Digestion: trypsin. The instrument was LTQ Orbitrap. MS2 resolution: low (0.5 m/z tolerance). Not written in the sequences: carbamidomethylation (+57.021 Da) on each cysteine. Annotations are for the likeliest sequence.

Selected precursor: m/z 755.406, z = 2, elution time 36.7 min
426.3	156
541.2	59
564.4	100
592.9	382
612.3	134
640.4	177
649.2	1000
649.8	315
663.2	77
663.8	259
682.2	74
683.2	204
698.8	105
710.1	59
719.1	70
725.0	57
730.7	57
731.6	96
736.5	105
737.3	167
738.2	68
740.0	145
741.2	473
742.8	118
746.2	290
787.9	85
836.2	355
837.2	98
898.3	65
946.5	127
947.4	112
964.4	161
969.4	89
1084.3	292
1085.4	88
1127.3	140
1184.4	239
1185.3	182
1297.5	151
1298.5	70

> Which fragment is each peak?
y12^2 = 649.2; y11^2 = 592.9; y8 = 836.2; b10 = 1084.3; p-H2O^2 = 746.2; y11 = 1184.4; y12-H2O^2 = 640.4; y9 = 964.4; y4 = 426.3; y12 = 1297.5; y10 = 1127.3; y6 = 612.3; y13^2 = 698.8; y10^2 = 564.4; y8 M+1 = 837.2; b9 = 969.4; b10 M+1 = 1085.4; y12 M+1 = 1298.5; b8 = 898.3; y5 = 541.2

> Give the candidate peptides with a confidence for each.
IVIGYQSHADTATK[+6.0201] [99%]

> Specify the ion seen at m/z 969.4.
The peak at m/z 969.4 comes from b9, that is, the first 9 residues (IVIGYQSHA), charge 1+.

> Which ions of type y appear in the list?
y4, y5, y6, y8, y9, y10, y11, y12 and y13.

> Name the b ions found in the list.
b8, b9 and b10.